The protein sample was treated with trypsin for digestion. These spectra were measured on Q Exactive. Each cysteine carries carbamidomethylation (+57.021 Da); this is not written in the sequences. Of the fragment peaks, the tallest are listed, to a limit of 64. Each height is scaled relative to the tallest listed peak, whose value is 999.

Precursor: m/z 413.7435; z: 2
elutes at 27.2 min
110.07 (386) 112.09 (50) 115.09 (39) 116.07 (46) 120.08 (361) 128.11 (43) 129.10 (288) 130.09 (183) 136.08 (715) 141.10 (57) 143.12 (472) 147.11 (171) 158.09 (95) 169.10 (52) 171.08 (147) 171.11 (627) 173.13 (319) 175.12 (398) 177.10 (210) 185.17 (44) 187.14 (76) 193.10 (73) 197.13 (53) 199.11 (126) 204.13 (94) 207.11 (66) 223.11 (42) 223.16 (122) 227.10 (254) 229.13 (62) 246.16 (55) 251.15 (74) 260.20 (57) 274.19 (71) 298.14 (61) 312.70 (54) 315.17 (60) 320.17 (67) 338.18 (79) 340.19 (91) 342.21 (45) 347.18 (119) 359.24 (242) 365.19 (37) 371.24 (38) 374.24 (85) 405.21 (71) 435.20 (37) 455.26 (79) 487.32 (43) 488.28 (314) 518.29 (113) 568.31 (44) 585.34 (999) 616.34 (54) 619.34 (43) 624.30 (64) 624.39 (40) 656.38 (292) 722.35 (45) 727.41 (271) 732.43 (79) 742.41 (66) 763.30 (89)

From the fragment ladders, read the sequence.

From precursor m/z 413.7435 and charge 2+, the neutral mass comes to 825.472 Da.

y ladder, starting at 19.018 for water plus a proton, read from the C-terminus:
y1 175.12: +156.10 = R
y2 246.16: +71.04 = A
y3 359.24: +113.08 = L/I
y4 488.28: +129.04 = E
y5 585.34: +97.06 = P
y6 656.38: +71.04 = A
y7 727.41: +71.03 = A
Gap from the last y ion to MH+: 99.07 = V

VAAPEIAR is the matched peptide, and its calculated mass is 825.471 Da. The mass differences alone cannot distinguish L from I.

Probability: 99%
Fragment matches:
585.34 → y5
171.11 → b2
143.12 → a2
175.12 → y1
488.28 → y4
656.38 → y6
727.41 → y7
227.10 → int PE
359.24 → y3
199.11 → int PE-28
158.09 → y1-17
340.19 → int PEI
229.13 → y2-17
298.14 → int APE
141.10 → int AP-28
246.16 → y2
169.10 → int AP
112.09 → imm(R-17)
342.21 → y3-17
568.31 → y5-17
Further peaks fit a co-eluting peptide: SIHINLK (2+, m/z 412.75): y1 147.11, y2 260.20, b3 338.18, y3 374.24, y4 487.32, y5 624.39